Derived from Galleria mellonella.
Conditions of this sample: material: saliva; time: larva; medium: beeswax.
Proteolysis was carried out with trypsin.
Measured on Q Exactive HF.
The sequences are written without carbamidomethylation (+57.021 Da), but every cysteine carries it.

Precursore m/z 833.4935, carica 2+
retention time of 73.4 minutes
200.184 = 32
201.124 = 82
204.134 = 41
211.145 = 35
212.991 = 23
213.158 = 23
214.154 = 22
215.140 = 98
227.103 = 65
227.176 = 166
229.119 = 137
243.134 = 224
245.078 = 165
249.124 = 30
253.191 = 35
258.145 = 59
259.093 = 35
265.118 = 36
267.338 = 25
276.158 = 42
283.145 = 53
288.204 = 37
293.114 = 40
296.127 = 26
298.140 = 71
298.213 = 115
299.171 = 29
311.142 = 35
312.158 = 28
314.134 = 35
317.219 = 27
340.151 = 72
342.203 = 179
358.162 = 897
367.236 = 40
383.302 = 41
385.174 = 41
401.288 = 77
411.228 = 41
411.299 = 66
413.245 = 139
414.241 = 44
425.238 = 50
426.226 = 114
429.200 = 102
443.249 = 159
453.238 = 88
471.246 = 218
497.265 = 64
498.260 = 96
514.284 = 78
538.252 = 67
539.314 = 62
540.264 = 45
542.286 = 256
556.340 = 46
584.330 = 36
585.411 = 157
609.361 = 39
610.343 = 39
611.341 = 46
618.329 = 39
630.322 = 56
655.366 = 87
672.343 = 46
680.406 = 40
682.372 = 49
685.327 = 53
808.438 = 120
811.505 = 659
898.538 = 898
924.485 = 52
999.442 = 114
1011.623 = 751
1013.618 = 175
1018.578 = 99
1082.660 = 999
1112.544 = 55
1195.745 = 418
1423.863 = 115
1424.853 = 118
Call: IEDLLALSPEAILLR 99%
Mods: none
Formula: C76H132N18O23
Calculated mass: 1664.9713 Da
Mass error: +0.7 ppm
Bonds covered: 10 of 14
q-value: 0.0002
Stretches of unproven order: I1-E2, P9-E10, A11-I12, L14-R15
Fragment matches: 1082.660 y10; 898.538 y8; 358.162 b3; 1011.623 y9; 811.505 y7; 1195.745 y11; 243.134 b2; 471.246 b4; 342.203 int DLL; 227.176 int LL; 245.078 int ED; 443.249 a4; 585.411 y5; 229.119 int DL; 1423.863 y13; 298.213 int LLA; 215.140 a2; 453.238 b4-H2O; 655.366 b6; 201.124 int LS; 401.288 y3; 340.151 b3-H2O; 298.140 int PEA; 411.299 int LLAL; 227.103 int PE; 411.228 int PEAI; 385.174 int SPEA; 288.204 y2; 584.330 b5; 314.134 int SPE; 296.127 int SPE-H2O